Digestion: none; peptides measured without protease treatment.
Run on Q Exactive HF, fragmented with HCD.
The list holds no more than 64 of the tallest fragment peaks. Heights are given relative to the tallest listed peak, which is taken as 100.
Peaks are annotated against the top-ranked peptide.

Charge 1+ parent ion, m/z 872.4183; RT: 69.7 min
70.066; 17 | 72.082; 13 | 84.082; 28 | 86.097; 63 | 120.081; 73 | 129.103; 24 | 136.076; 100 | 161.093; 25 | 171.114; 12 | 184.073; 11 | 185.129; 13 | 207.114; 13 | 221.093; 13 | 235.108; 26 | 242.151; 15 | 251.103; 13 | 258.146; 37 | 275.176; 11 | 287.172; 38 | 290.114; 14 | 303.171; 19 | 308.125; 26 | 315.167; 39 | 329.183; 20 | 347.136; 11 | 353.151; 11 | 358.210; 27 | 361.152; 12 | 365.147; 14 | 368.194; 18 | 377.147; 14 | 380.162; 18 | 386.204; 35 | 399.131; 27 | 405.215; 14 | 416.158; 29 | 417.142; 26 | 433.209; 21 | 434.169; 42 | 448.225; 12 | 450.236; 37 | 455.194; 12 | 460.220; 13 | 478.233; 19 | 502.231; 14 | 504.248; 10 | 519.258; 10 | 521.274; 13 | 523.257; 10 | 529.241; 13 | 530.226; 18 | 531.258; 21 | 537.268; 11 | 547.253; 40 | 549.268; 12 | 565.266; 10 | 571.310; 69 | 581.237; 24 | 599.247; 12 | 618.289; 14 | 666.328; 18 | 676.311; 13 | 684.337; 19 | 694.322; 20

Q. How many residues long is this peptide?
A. The peptide has 9 residues.

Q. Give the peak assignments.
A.
b2 +YG 221.09
b3 +S 308.13
b4 +G 365.15
b5 +L 478.23
b6 +A 549.27
y2-H2O 235.11
b4-H2O 347.14
b5-H2O 460.22
b6-H2O 531.26
a5 450.24
a6 521.27
int GLA 242.15
int SGL 258.15
int GSGL 315.17
int SGLA 329.18
imm(L/I) 86.10
imm(F) 120.08
imm(Y) 136.08

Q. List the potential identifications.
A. YGSGLAASF (highly likely)

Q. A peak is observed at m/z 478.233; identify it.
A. The ion b5 gives the peak at m/z 478.233; it corresponds to the first 5 residues (YGSGL), charge 1+.

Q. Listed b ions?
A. b2, b3, b4, b5 and b6.

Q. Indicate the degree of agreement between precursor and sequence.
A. The deviation from the calculated m/z of 872.4149 is +3.9 ppm.